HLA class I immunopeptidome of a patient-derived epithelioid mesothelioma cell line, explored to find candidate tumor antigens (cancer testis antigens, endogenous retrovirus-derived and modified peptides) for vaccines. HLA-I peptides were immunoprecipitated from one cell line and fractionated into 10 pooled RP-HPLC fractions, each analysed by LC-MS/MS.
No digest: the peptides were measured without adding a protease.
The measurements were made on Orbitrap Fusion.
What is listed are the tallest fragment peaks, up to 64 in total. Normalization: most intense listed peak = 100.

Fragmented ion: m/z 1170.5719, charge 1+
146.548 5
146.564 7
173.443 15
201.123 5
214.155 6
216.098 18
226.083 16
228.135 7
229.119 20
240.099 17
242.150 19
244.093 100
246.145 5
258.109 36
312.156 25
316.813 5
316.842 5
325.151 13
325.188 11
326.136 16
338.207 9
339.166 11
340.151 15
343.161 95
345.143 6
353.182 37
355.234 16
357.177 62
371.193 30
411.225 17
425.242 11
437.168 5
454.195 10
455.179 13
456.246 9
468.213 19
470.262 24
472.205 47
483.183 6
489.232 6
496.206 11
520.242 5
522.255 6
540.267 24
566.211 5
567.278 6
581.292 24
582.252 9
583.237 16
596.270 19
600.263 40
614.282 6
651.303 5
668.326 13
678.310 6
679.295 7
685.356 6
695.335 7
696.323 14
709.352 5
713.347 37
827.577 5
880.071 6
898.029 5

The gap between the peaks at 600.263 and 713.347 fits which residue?
With a residue mass of 113.084, leucine or isoleucine (L/I) matches the gap of 113.084.

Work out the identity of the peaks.
345.14: y2
244.09: b2
343.16: b3
472.21: b4
600.26: b5
713.35: b6
454.20: b4-H2O
455.18: b4-NH3
582.25: b5-H2O
583.24: b5-NH3
695.34: b6-H2O
696.32: b6-NH3
216.10: a2
685.36: a6
339.17: int VEQ-H2O
353.18: int EQL-H2O
355.23: int QLL
357.18: int VEQ
371.19: int EQL
470.26: int VEQL

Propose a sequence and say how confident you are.
NEVEQLLYY, 99%

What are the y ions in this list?
y2.